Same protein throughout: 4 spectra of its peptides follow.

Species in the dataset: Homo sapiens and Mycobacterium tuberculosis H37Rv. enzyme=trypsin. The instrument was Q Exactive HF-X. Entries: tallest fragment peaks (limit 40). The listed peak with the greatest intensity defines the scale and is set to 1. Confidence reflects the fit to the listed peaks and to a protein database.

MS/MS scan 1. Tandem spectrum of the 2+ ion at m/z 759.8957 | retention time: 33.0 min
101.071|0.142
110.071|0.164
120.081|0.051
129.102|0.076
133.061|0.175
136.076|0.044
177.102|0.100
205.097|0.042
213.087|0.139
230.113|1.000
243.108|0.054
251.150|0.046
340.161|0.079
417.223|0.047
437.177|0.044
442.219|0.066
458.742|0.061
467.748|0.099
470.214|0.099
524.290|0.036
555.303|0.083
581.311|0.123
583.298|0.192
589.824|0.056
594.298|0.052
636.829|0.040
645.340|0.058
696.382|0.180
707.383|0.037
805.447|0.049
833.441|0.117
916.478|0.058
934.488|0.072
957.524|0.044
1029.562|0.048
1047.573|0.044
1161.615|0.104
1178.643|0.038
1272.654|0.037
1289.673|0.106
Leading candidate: GFQHLLHTLNQPN (0.99)
Fragment matches: 133.061 y1 | 230.113 y2 | 205.097 b2 | 470.214 b4 | 583.298 b5 | 696.382 b6 | 833.441 b7 | 417.223 b7++ | 934.488 b8 | 467.748 b8++ | 1047.573 b9 | 524.290 b9++ | 1161.615 b10 | 581.311 b10++ | 1289.673 b11 | 645.340 b11++ | 213.087 y2-NH3 | 340.161 y3-H2O | 916.478 b8-H2O | 458.742 b8-H2O++ | 1029.562 b9-H2O | 1272.654 b11-NH3 | 636.829 b11-NH3++ | 177.102 a2 | 442.219 a4 | 555.303 a5 | 805.447 a7 | 243.108 int(NQ) | 251.150 int(HL) | 101.071 Q immonium | 110.071 H immonium | 120.081 F immonium

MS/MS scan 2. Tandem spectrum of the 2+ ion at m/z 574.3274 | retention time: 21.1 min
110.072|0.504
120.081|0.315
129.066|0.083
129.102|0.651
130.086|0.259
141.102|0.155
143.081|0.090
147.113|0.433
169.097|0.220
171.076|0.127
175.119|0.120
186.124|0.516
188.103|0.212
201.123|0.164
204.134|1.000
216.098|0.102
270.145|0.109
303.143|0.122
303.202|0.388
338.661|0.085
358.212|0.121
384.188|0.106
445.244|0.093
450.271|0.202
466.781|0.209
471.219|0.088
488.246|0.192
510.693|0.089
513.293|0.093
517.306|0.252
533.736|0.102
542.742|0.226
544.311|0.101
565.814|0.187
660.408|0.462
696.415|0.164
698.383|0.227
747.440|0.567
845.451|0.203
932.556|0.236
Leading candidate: NTK(+57.02)SPLFVGK (0.90)
Fragment matches: 147.113 y1 | 204.134 y2 | 303.202 y3 | 450.271 y4 | 660.408 y6 | 747.440 y7 | 932.556 y8 | 466.781 y8++ | 517.306 y9++ | 216.098 b2 | 488.246 b4 | 698.383 b6 | 845.451 b7 | 129.102 y1-H2O | 130.086 y1-NH3 | 186.124 y2-H2O | 384.188 b3-NH3 | 471.219 b4-NH3 | 188.103 a2 | 565.814 parent-NH3++ | 358.212 int(PLF) | 445.244 int(SPLF) | 120.081 F immonium

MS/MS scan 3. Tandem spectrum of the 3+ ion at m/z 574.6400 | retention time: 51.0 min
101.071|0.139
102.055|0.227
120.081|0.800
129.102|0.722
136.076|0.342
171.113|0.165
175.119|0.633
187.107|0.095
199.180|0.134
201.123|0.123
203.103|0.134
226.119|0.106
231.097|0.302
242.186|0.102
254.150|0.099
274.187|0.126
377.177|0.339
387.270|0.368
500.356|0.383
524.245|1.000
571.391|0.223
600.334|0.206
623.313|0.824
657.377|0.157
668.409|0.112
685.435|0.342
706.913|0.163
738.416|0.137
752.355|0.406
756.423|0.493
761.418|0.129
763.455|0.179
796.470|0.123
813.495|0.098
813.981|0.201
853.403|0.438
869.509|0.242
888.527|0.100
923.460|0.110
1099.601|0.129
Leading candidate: KSVLGDVGITEVFSDR (0.99)
Fragment matches: 175.119 y1 | 377.177 y3 | 524.245 y4 | 623.313 y5 | 752.355 y6 | 853.403 y7 | 600.334 b6 | 756.423 b8 | 869.509 b9 | 1099.601 b11 | 738.416 b8-H2O | 171.113 int(LG) | 187.107 int(SV) | 203.103 int(TE-CO) | 231.097 int(TE) | 102.055 E immonium | 120.081 F immonium

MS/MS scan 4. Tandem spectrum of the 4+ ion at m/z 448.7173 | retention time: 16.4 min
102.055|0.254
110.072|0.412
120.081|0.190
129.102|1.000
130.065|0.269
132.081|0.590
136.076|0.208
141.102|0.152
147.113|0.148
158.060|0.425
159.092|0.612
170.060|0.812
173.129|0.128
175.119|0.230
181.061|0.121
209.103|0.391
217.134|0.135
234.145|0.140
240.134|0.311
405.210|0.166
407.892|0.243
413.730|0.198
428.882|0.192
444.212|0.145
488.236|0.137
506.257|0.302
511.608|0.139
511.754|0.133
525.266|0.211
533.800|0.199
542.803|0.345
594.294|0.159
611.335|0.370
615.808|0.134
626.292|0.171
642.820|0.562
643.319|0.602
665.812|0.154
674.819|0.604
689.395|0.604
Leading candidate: WEKPFEM(+15.99)K(+57.02)HTTER (0.85)
Fragment matches: 175.119 y1 | 405.210 y3 | 506.257 y4 | 643.319 y5 | 488.236 y7++ | 626.292 y9++ | 674.819 y10++ | 594.294 y9-CH4SO++ | 642.820 y10-CH4SO++ | 665.812 y10-H2O++ | 444.212 parent-H2O++++ | 102.055 E immonium | 110.072 H immonium | 120.081 F immonium | 159.092 W immonium

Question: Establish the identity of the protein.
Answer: Alpha-1-antiproteinase (SERPINA1, P34955, Bos taurus).

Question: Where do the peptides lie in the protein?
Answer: GFQHLLHTLNQPN (117-129), WEKPFEMKHTTER (216-228), KSVLGDVGITEVFSDR (322-337), NTKSPLFVGK (400-409).

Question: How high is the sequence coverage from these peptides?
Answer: 12%, that is 52 of 416 residues.